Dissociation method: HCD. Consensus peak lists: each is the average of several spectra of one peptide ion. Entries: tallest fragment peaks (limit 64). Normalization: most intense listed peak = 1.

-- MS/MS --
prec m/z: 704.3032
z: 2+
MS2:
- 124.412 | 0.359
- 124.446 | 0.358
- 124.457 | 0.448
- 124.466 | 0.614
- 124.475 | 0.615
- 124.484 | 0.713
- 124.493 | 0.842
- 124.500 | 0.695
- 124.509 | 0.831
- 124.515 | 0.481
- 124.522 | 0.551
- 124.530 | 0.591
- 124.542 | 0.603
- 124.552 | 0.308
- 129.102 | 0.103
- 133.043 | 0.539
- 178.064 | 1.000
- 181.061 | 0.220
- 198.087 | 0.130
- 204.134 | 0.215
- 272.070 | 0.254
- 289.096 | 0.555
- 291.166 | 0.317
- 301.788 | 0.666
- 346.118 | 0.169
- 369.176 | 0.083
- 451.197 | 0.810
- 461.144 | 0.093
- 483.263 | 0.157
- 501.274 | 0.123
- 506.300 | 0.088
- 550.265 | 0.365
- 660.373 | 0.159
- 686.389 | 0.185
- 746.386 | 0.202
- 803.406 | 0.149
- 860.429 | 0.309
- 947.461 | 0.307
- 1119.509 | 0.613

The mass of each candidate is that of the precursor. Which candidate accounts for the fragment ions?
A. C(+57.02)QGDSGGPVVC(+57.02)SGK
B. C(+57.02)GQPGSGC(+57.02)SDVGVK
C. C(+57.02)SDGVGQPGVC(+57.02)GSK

A

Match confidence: 0.99
Peak labels:
y1-H2O 129.102
a1 133.043
y2 204.134
b2-NH3 272.070
b2 289.096
y3 291.166
b3 346.118
y4 451.197
b4 461.144
y5 550.265
y7 746.386
y8 803.406
y9 860.429
y10 947.461
y12 1119.509